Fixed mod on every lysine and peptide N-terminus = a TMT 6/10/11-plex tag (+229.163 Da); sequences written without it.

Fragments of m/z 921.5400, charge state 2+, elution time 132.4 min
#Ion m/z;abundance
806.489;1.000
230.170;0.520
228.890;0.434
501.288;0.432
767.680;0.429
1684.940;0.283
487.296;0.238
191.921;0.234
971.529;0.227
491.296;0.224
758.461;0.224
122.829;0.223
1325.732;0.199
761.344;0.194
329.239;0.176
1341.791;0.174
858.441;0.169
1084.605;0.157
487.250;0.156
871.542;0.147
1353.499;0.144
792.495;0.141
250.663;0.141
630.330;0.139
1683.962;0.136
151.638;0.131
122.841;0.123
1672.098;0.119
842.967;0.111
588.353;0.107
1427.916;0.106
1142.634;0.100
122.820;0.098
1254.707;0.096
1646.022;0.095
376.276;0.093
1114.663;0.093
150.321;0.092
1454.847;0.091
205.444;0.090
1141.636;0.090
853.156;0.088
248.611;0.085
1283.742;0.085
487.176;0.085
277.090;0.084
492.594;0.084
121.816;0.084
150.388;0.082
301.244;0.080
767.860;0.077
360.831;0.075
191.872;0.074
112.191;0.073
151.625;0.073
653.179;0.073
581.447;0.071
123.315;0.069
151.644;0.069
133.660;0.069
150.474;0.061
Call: VGDEVEIIGLKPD
Chance of being right: 99%
Elemental formula: C77[13C]8H142N16[15N]2O26
Precursor mass error: +5.6 ppm
Matched intensity: 40%
Backbone bonds with an ion: 9 of 12
Measured neutral mass: 1841.065 Da
Marked peaks:
cleaved tag: 230.170
a1: 301.244
b1: 329.239
b3: 501.288
y3: 588.353
b4: 630.330
y5: 758.461
b11^2: 806.489
b6: 858.441
y6: 871.542
b7: 971.529
b8: 1084.605
b9: 1141.636
b9 iso1: 1142.634
b10: 1254.707
y10: 1341.791

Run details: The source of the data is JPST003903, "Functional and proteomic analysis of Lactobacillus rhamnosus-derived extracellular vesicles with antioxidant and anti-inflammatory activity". Taxonomy: Lacticaseibacillus rhamnosus. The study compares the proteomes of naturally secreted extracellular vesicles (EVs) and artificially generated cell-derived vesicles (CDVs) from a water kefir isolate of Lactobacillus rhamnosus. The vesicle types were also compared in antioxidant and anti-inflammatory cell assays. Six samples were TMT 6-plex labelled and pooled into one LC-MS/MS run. The sample: strain: BS-Pro-8 (KCTC 15876BP); material: bacterial vesicles (extracellular vesicles and cell-derived vesicles, pooled); method: TMT 6-plex, nano-LC C18, Orbitrap Exploris 480; tmt channels: extracellular vesicles and cell-derived vesicles. Digestion was done with trypsin. The spectra were recorded with HCD fragmentation.